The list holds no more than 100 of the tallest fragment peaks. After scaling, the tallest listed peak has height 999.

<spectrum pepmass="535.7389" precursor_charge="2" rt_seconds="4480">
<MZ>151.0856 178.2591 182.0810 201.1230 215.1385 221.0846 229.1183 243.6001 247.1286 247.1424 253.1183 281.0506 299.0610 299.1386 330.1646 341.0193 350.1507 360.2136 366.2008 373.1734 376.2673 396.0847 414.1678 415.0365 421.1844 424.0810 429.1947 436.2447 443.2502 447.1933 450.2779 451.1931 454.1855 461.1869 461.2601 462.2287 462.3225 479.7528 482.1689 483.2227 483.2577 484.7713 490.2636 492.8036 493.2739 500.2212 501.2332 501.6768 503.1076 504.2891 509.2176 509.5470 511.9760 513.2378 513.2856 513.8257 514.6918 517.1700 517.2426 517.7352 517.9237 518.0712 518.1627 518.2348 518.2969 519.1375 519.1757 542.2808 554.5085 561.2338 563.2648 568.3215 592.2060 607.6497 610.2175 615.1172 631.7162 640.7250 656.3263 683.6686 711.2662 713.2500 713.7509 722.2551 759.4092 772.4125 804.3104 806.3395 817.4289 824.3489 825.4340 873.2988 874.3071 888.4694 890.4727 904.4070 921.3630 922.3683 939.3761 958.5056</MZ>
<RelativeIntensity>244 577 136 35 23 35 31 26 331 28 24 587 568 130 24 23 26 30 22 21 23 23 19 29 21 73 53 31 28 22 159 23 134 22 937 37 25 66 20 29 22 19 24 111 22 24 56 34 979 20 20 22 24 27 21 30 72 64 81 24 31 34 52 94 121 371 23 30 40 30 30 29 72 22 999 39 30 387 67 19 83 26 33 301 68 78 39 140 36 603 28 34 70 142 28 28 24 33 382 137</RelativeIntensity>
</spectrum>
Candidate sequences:
1. EEM[+15.9949]GFTIDI (prob. 0.99)
Modifications: oxidation on M3
Precursor mass error: -0.5 ppm
Matched intensity: 33%
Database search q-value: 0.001
Taxon: Homo sapiens
Annotation:
229.1183  y2-H2O
247.1286  y2
330.1646  int TID
360.2136  y3
443.2502  y4-H2O
461.2601  y4
592.2060  b5-H2O
610.2175  b5
711.2662  b6
806.3395  b7-H2O
824.3489  b7
921.3630  b8-H2O
939.3761  b8

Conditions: Species: Homo sapiens. Sample details: material: brain tumor tissue; clinical group: medulloblastoma; extract: HLA class I immunoprecipitation (W6/32). Digestion enzyme: none used. Data were collected with CID fragmentation on Orbitrap Fusion Lumos.